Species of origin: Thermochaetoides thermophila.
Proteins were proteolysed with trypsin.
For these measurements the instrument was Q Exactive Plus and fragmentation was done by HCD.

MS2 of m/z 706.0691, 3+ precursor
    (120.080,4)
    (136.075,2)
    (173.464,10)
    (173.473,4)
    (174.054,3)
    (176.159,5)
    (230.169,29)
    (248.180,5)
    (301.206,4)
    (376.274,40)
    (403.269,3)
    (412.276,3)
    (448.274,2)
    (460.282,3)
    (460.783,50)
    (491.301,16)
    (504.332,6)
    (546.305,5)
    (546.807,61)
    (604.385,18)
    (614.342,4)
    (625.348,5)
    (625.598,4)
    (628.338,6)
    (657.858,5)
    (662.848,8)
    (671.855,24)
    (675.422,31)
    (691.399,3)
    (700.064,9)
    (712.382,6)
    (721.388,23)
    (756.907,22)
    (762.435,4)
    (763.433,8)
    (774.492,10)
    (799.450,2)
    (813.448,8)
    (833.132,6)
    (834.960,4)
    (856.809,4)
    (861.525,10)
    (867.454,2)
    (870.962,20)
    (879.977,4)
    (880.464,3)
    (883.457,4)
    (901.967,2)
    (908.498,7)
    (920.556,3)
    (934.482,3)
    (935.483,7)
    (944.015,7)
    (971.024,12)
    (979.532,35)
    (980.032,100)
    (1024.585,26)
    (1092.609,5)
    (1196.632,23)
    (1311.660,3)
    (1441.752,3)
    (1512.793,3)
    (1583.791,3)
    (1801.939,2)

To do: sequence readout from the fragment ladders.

The precursor is at m/z 706.0691, its charge is 3+, and its neutral mass is 2115.185 Da.

From a start of water plus a proton (19.018), the y ions read from the C-terminal end:
y1 376.274: +357.256 = K(+229.16)
y2 491.301: +115.027 = D
y3 604.385: +113.084 = L/I
y4 675.422: +71.037 = A
y5 774.492: +99.070 = V
y6 861.525: +87.033 = S
y7 1024.585: +163.060 = Y
y9 1196.632: +172.047 = maybe D + G; order not shown
y10 1311.660: +115.028 = D
Step from the final y ion to the whole peptide (MH+): 804.53 = a gap (residues unknown)

Beginning at a proton (1.007), read the b ions from the N-terminus:
b1 301.206: +300.199 = A with the terminal +229.16
b2 448.274: +147.068 = F
b4 920.556: +472.282 = maybe D + K(+229.16); order not shown
b6 1092.609: +172.053 = maybe D + G; order not shown
b 1512.793: +420.184 = a gap (residues unknown)
(MH+ - H2O) less the final b ion: 585.39 = a gap (residues unknown)

b 448.274 plus y 1311.660 differs from the neutral mass plus two protons by 357.27 = K(+229.16)

From these steps alone: [TMT6plex]-AFK[TMT6plex]D<gap 172.053>YSVALDK[TMT6plex]. Leu and Ile weigh the same, so both are written L.

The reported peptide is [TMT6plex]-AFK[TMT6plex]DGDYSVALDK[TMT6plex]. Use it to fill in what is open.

172.053 = GD (calculated 172.048)
Whole peptide: calculated 2115.182 Da, measured 2115.185.

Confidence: confident
Peak assignments: Imm-F 120.080 | Imm-Y 136.075 | intact tag 230.169 | b1 301.206 | y1 376.274 | b3^2 403.269 | b2 448.274 | b4^2 460.783 | y2 491.301 | b6^2 546.807 | y3 604.385 | b7^2 628.338 | b8-H2O^2 662.848 | b8^2 671.855 | y4 675.422 | parent-H2O^3 700.064 | b9-H2O^2 712.382 | b9^2 721.388 | b10^2 756.907 | y5 774.492 | b11^2 813.448 | y11^2 834.960 | y6 861.525 | b12^2 870.962 | y12^2 908.498 | b4 920.556 | y7 1024.585 | b6 1092.609 | y9 1196.632 | y10 1311.660 | b10 1512.793